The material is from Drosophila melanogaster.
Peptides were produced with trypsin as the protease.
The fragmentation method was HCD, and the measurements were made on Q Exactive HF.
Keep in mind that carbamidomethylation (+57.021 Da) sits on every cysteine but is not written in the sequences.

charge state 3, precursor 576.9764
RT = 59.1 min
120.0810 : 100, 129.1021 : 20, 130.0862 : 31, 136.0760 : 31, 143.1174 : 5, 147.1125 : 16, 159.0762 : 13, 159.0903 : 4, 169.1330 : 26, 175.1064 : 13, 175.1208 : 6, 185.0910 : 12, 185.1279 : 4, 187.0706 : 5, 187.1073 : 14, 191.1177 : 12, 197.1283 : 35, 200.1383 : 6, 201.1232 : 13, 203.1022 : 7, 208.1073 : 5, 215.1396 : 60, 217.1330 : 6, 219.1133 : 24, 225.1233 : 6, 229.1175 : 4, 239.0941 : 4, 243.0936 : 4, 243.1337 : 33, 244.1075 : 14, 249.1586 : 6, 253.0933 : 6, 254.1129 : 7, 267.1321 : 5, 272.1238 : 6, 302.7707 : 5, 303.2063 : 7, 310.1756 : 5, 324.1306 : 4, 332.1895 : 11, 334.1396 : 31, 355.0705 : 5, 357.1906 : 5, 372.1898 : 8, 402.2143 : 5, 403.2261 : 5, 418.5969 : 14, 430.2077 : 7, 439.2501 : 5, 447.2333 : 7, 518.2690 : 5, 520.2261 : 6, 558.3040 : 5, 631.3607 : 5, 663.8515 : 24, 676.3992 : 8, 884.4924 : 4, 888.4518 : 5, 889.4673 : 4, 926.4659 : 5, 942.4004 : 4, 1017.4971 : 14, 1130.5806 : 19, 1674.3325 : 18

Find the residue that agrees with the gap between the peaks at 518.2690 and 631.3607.
Gap 113.0917: leucine or isoleucine (L/I), residue mass 113.0841.

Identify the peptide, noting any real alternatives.
TTSLPVLEEQLAHYK
Match confidence: 0.99

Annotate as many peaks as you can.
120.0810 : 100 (unassigned), 129.1021 : 20 (y1-18), 130.0862 : 31 (y1-17), 136.0760 : 31 (Y immonium), 143.1174 : 5 (unassigned), 147.1125 : 16 (y1), 159.0762 : 13 (unassigned), 159.0903 : 4 (unassigned), 169.1330 : 26 (unassigned), 175.1064 : 13 (a2), 175.1208 : 6 (unassigned), 185.0910 : 12 (b2-18), 185.1279 : 4 (unassigned), 187.0706 : 5 (unassigned), 187.1073 : 14 (unassigned), 191.1177 : 12 (unassigned), 197.1283 : 35 (unassigned), 200.1383 : 6 (unassigned), 201.1232 : 13 (unassigned), 203.1022 : 7 (b2), 208.1073 : 5 (unassigned), 215.1396 : 60 (unassigned), 217.1330 : 6 (unassigned), 219.1133 : 24 (unassigned), 225.1233 : 6 (unassigned), 229.1175 : 4 (unassigned), 239.0941 : 4 (unassigned), 243.0936 : 4 (unassigned), 243.1337 : 33 (unassigned), 244.1075 : 14 (unassigned), 249.1586 : 6 (unassigned), 253.0933 : 6 (unassigned), 254.1129 : 7 (unassigned), 267.1321 : 5 (unassigned), 272.1238 : 6 (b3-18), 302.7707 : 5 (unassigned), 303.2063 : 7 (unassigned), 310.1756 : 5 (y2), 324.1306 : 4 (unassigned), 332.1895 : 11 (unassigned), 334.1396 : 31 (unassigned), 355.0705 : 5 (unassigned), 357.1906 : 5 (unassigned), 372.1898 : 8 (unassigned), 402.2143 : 5 (unassigned), 403.2261 : 5 (unassigned), 418.5969 : 14 (unassigned), 430.2077 : 7 (y3-17), 439.2501 : 5 (unassigned), 447.2333 : 7 (y3), 518.2690 : 5 (y4), 520.2261 : 6 (unassigned), 558.3040 : 5 (unassigned), 631.3607 : 5 (y5), 663.8515 : 24 (y11^2), 676.3992 : 8 (unassigned), 884.4924 : 4 (unassigned), 888.4518 : 5 (y7), 889.4673 : 4 (unassigned), 926.4659 : 5 (unassigned), 942.4004 : 4 (unassigned), 1017.4971 : 14 (y8), 1130.5806 : 19 (y9), 1674.3325 : 18 (unassigned)

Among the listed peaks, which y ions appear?
y1, y2, y3, y4, y5, y7, y8, y9 and y11.

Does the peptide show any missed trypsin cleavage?
None present.